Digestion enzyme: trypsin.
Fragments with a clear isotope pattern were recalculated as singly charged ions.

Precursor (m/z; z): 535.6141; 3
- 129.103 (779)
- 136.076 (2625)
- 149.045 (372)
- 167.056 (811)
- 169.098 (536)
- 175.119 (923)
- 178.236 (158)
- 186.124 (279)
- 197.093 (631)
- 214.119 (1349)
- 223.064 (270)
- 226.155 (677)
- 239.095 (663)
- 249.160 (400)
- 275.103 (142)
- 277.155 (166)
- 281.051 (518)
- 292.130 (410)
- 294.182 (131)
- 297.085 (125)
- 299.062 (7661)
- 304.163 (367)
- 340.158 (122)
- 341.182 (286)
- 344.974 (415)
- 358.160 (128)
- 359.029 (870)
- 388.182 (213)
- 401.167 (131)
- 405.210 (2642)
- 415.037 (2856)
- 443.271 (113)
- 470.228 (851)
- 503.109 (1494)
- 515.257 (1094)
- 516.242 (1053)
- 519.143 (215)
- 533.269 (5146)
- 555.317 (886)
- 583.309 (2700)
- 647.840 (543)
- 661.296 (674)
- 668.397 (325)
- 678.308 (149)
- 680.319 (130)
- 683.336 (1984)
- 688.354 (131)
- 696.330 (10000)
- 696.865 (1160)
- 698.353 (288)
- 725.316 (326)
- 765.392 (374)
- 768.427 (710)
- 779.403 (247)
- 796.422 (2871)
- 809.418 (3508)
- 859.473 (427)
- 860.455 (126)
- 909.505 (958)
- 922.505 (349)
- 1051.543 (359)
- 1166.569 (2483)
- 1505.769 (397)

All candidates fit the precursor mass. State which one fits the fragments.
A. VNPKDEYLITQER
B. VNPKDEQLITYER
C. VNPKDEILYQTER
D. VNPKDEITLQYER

Choice C, VNPKDEILYQTER. Matched b and y ion counts: 10 for A, 10 for B, 15 for C and 12 for D.

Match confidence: almost certain, 99%
Fragment ions: 175.12 is y1, 304.16 is y2, 405.21 is y3, 533.27 is y4, 696.33 is y5, 809.42 is y6, 922.51 is y7, 1051.54 is y8, 1166.57 is y9, 647.84 is y10(2+), 1505.77 is y12, 214.12 is b2, 683.34 is b6, 796.42 is b7, 909.51 is b8, 388.18 is y3-NH3, 515.26 is y4-H2O, 516.24 is y4-NH3, 340.16 is y5-NH3(2+), 197.09 is b2-NH3, 186.12 is a2, 768.43 is a7, 226.16 is internal PK, 249.16 is internal LY-CO, 277.16 is internal LY, 292.13 is internal YQ, 341.18 is internal PKD, 358.16 is internal DEI, 470.23 is internal PKDE, 583.31 is internal PKDEI, 136.08 is Y immonium